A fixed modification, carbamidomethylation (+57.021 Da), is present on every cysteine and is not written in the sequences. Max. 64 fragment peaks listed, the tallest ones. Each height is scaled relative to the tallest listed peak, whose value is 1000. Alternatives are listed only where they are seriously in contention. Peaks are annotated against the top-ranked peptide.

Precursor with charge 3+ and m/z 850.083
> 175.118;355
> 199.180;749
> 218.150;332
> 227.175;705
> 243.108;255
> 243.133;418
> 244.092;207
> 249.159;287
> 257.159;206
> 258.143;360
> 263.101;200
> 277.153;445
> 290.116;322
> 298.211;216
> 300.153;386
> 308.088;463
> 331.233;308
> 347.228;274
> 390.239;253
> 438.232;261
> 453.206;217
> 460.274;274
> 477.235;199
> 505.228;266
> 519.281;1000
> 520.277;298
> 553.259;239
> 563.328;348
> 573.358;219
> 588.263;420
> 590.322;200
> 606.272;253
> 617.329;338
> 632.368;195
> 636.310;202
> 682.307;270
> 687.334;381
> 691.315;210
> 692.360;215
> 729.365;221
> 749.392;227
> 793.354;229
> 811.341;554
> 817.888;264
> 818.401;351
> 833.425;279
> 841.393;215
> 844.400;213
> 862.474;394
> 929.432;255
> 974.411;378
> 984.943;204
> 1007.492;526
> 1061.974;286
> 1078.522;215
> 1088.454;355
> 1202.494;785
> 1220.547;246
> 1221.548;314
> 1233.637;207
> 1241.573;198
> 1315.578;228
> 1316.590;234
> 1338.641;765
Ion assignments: 438.232 -> y3, 553.259 -> y4, 682.307 -> y5, 811.341 -> y6, 974.411 -> y7, 1088.454 -> y8, 1202.494 -> y9, 1315.578 -> y10, 1061.974 -> y17++, 227.175 -> b2, 298.211 -> b3, 563.328 -> b5, 692.360 -> b6, 749.392 -> b7, 862.474 -> b8, 1233.637 -> b11, 617.329 -> b11++, 257.159 -> y2-H2O, 258.143 -> y2-NH3, 984.943 -> y16-NH3++, 199.180 -> a2, 844.400 -> p-NH3+++, 300.153 -> internal EGI, 1316.590 -> y10 isotope
Possible sequences:
#1 LLAQHEGIKNEINNYEEDYQK, probability 0.99
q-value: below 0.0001
Species: Danio rerio
Precursor neutral mass: 2547.227 Da
Residues whose order the peaks leave open: K9-E11, Y19-K21

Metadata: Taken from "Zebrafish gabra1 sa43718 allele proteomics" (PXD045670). Origin (species): Danio rerio. Recorded for this sample: material: whole brain homogenate. Protein cleavage by trypsin. Instrument for these spectra: Q Exactive.